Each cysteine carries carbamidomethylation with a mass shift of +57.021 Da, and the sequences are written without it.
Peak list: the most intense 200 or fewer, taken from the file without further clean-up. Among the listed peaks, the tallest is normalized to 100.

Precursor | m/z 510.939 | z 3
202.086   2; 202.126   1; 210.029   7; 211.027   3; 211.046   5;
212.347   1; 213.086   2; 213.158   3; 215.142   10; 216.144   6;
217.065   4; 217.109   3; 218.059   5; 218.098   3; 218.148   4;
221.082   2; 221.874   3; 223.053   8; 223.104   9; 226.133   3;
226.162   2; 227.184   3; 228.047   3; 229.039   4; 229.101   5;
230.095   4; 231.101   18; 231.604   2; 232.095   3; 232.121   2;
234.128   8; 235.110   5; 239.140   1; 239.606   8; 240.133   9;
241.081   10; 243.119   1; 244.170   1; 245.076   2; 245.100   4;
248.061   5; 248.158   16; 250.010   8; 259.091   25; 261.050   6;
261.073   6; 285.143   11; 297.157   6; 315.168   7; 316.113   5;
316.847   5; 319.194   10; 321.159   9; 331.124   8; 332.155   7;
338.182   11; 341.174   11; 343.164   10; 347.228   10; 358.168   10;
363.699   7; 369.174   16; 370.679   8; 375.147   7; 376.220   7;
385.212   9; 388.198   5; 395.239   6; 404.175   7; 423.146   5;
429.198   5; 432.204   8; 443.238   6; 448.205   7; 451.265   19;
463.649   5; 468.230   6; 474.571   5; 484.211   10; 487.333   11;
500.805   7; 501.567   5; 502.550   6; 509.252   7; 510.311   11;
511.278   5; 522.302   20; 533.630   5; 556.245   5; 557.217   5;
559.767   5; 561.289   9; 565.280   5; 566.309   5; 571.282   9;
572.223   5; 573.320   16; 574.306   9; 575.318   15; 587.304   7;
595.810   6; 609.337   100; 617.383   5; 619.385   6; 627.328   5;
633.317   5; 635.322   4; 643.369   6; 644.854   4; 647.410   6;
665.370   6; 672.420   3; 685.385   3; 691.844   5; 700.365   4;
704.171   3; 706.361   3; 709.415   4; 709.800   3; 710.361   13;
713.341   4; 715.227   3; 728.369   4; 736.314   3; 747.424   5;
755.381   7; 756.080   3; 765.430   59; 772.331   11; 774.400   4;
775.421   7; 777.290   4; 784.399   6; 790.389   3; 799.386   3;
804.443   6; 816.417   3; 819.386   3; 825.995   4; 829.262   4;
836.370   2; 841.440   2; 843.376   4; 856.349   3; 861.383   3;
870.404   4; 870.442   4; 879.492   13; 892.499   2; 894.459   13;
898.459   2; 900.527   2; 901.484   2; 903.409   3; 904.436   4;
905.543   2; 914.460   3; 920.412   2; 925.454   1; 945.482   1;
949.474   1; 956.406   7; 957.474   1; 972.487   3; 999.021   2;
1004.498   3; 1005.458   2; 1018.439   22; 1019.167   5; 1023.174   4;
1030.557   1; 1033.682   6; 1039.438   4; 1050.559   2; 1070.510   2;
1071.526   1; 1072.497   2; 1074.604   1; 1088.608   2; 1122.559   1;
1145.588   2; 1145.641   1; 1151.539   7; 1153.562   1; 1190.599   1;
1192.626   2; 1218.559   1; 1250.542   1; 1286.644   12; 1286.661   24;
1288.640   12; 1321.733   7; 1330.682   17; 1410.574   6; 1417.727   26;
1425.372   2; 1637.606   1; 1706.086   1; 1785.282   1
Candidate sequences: {"LSNAPVKDMPMVTK": "high"}
PTMs: none
Formula: C66H115N17O20S2
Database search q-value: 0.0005
Protein: ATP-dependent RNA helicase SUV3, mitochondrial (SUV3, P32580)
Location: 611-624
Protein's organism: Saccharomyces cerevisiae
Precursor neutral mass: 1529.795 Da
Order not fixed by the main ion series: P5-V6, K7-D8, P10-M11, T13-K14
Ions assigned:
y2+	248.158
b3-H2O+	297.157
b3+	315.168
y3+	347.228
b4-NH3+	369.174
y5+	575.318
b12-H2O++	633.317
y13-H2O++	700.365
y6+	706.361
y8+	949.474
y9-H2O+	1030.557
y10+	1145.588
y12+	1330.682
y13+	1417.727

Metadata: Biological source: Saccharomyces cerevisiae. The sample: material: mitochondria. Cleavage enzyme: trypsin. Measured on impact II. Fragment peaks have been charge-reduced to 1+ wherever their charge could be determined.